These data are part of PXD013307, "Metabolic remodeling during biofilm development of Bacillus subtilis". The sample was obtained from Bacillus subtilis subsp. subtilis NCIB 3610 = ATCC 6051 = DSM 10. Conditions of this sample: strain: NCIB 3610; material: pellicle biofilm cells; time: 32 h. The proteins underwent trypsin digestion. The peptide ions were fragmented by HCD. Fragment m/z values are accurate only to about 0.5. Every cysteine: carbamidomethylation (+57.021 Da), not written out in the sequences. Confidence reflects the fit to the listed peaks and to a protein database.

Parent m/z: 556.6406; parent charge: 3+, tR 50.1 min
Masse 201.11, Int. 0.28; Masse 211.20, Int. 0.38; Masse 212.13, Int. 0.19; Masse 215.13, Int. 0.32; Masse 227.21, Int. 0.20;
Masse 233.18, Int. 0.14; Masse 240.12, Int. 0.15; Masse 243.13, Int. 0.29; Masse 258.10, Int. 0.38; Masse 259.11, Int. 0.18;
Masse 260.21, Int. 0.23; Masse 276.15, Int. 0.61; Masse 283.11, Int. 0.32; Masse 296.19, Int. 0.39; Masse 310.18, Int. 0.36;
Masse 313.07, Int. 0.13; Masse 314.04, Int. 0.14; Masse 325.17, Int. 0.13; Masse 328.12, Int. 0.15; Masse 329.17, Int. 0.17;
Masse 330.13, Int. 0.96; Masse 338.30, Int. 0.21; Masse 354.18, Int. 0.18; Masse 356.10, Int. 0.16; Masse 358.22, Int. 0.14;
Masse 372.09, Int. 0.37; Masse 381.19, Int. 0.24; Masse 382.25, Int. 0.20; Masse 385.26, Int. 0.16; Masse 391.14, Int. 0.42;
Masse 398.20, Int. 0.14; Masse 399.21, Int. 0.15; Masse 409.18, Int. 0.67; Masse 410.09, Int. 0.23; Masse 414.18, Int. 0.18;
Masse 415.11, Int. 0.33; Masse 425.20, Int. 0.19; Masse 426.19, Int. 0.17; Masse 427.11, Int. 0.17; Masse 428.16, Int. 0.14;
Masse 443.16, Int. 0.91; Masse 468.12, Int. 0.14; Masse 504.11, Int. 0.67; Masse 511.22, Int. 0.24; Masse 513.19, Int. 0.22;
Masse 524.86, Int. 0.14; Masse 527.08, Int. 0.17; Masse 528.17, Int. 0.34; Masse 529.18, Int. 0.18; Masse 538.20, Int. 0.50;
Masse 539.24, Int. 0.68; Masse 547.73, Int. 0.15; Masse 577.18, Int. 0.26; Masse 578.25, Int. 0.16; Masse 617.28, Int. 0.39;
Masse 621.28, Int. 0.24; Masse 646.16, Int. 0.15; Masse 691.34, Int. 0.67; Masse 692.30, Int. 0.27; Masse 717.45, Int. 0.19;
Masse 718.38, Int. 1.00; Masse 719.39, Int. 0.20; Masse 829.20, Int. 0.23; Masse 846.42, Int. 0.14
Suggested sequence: LPVVPANMQTIIDEK
Confidence: 0.99
Other candidates: n/a
Modifications: none
Molecular formula: C74H126N18O23S
Theoretical neutral mass: 1666.8964 Da
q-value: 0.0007
Precursor neutral mass: 1666.900 Da
Order taken from the database: L1-P2, P5-N7, E14-K15
Ion assignments: 276.15 is y2, 391.14 is y3, 504.11 is y4, 617.28 is y5, 718.38 is y6, 846.42 is y7, 211.20 is b2, 310.18 is b3, 409.18 is b4, 691.34 is b7, 381.19 is a4, 410.09 is b4 M+1, 692.30 is b7 M+1, 719.39 is y6 M+1